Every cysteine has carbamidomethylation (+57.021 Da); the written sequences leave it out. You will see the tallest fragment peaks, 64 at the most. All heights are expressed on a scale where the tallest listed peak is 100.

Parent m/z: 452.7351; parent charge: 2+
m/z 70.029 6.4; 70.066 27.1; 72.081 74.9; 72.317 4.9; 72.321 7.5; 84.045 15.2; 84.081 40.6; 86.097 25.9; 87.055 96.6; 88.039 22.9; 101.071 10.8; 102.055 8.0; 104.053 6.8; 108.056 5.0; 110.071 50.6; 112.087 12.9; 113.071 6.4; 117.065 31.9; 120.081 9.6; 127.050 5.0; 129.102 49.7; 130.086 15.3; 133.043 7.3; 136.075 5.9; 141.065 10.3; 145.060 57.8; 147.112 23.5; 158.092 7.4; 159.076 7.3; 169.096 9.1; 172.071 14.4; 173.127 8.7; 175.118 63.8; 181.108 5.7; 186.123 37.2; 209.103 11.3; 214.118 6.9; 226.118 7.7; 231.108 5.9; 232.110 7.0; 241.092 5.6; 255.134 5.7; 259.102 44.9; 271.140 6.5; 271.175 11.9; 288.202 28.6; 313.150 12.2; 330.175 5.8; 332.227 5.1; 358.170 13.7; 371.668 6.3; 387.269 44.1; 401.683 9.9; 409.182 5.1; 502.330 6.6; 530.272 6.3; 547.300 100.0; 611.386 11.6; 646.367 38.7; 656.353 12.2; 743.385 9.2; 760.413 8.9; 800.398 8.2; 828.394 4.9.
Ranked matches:
1) SGNVCVLR (prob. 0.99)
PTMs: only the fixed ones
Monoisotopic mass: 903.4596 Da
Explained intensity: 63%
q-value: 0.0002
Source protein: Gamma-glutamyl phosphate reductase (proA, A0A0K2GFW8)
Location: 160-167
Organism: Nitrospira moscoviensis
Order not fixed by the main ion series: S1-G2
Peak labels: [(175.118, "y1"), (288.202, "y2"), (387.269, "y3"), (547.300, "y4"), (646.367, "y5"), (760.413, "y6"), (145.060, "b2"), (259.102, "b3"), (358.170, "b4"), (158.092, "y1-NH3"), (271.175, "y2-NH3"), (530.272, "y4-NH3"), (743.385, "y6-NH3"), (800.398, "y7-NH3"), (127.050, "b2-H2O"), (241.092, "b3-H2O"), (117.065, "a2"), (231.108, "a3"), (330.175, "a4"), (172.071, "internal-GN"), (186.123, "internal-NV-CO"), (214.118, "internal-NV"), (271.140, "internal-GNV"), (72.081, "V immonium"), (86.097, "L/I immonium"), (87.055, "N immonium"), (112.087, "R-NH3 immonium"), (133.043, "C(cam) immonium")]

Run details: Sample source (organism): Nitrospira moscoviensis. Experimental condition: run type: fraction series; strain: M-1; genome: NZ_CP011801.1; material: cells; medium: NOB mineral salts medium with nitrite; setting: membrane bioreactor, steady state; extract: soluble protein fraction, high pH reversed-phase fractionated; fraction: high pH fraction 3. Digest: trypsin. Measurements were performed with Q Exactive as the instrument.